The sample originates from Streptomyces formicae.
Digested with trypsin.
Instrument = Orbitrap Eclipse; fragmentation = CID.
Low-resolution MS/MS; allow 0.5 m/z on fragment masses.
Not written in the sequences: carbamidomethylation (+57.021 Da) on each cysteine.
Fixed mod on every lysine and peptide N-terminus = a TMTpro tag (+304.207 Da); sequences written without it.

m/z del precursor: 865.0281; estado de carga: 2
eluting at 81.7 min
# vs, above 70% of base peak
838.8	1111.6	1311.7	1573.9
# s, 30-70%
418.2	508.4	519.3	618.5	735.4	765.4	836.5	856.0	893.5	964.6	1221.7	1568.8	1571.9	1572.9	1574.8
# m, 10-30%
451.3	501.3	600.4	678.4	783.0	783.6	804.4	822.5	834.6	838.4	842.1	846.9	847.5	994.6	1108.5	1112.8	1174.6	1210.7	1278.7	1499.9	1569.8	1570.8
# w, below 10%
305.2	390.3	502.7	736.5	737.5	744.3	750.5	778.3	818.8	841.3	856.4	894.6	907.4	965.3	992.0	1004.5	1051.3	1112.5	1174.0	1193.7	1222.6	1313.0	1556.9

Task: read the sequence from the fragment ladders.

The precursor is at m/z 865.0281, its charge is 2+, and its neutral mass is 1728.042 Da.

Stepping through the y ions from the C-terminus, beginning from water plus a proton (19.018):
y1 451.3: +432.3 = K(+304.21)
y2 508.4: +57.1 = G
y4 678.4: +170.0 = a gap that could be A + V, or G + L/I
y5 735.4: +57.0 = G
y6 836.5: +101.1 = T
y7 907.4: +70.9 = A
y8 964.6: +57.2 = G
y9 1111.6: +147.0 = F
y10 1210.7: +99.1 = V
y11 1311.7: +101.0 = T
Gap from the last y ion to MH+: 417.3 = L/I with the terminal +304.21

The b series goes from the N-terminus, and its starting value is a proton (1.007):
b1 418.2: +417.2 = L/I with the terminal +304.21
b2 519.3: +101.1 = T
b3 618.5: +99.2 = V
b4 765.4: +146.9 = F
b5 822.5: +57.1 = G
b6 893.5: +71.0 = A
b7 994.6: +101.1 = T
b 1108.5: +113.9 = a mass that would fit N, or G + G
b 1221.7: +113.2 = L/I
b 1278.7: +57.0 = G
Mass difference, last b ion to MH+ minus H2O: 432.3 = K(+304.21)

Across the two ladders, b 1108.5 to the complement of y 678.4: 56.8 = G

The matched sequence, LTVFGATGGIGK, has a theoretical mass of 1728.043 Da. These steps cannot tell L from I.

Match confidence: high
What each peak is: 390.3 (a(1)), 418.2 (b(1)), 451.3 (y(1)), 501.3 (b(2)-H2O), 508.4 (y(2)), 519.3 (b(2)), 600.4 (b(3)-H2O), 618.5 (b(3)), 678.4 (y(4)), 735.4 (y(5)), 736.5 (y(5) iso1), 737.5 (a(4)), 765.4 (b(4)), 804.4 (b(5)-H2O), 822.5 (b(5)), 836.5 (y(6)), 856.0 (precursor-H2O(2+)), 893.5 (b(6)), 894.6 (b(6) iso1), 907.4 (y(7)), 964.6 (y(8)), 994.6 (b(7)), 1108.5 (b(9)), 1111.6 (y(9)), 1112.5 (y(9) iso1), 1193.7 (a(10) or y(10)-NH3), 1210.7 (y(10)), 1221.7 (b(10)), 1222.6 (b(10) iso1), 1278.7 (b(11)), 1311.7 (y(11))